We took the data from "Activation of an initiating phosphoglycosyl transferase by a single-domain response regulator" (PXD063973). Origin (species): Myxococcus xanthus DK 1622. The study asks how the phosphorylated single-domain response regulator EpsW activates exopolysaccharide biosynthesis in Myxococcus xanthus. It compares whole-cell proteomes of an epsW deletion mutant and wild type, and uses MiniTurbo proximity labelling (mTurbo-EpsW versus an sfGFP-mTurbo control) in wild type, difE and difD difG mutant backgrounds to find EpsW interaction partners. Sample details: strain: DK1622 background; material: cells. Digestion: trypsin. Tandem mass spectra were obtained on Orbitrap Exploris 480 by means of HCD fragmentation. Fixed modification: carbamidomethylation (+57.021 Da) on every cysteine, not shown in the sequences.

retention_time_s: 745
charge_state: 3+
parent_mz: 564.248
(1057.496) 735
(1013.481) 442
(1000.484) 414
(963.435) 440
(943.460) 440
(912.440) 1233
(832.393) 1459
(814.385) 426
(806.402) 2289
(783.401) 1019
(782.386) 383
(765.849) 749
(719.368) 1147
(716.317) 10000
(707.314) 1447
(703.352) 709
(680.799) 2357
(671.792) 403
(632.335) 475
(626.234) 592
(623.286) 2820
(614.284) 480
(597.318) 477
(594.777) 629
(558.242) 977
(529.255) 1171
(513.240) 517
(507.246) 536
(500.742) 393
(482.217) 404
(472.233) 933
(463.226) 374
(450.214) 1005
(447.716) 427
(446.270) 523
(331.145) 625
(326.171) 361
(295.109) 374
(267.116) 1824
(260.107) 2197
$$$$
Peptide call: CVADGMGGHSSGEIASR 99%
Calculated mass: 1689.7199 Da
Bonds covered: 12 of 16
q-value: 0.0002
Protein's organism: Myxococcus xanthus
Order taken from the database: G12-E13, I14-R17
Assignments: 260.107 is b2+, 331.145 is b3+, 446.270 is y4+, 463.226 is y9-H2O++, 472.233 is y9++, 500.742 is y10++, 529.255 is y11++, 558.242 is precursor-H2O+++, 594.777 is y12++, 614.284 is y13-H2O++, 623.286 is y13++, 632.335 is y6+, 671.792 is y14-H2O++, 680.799 is y14++, 707.314 is y15-H2O++, 716.317 is y15++, 719.368 is y7+, 765.849 is y16++, 806.402 is y8+, 943.460 is y9+, 1000.484 is y10+, 1057.496 is y11+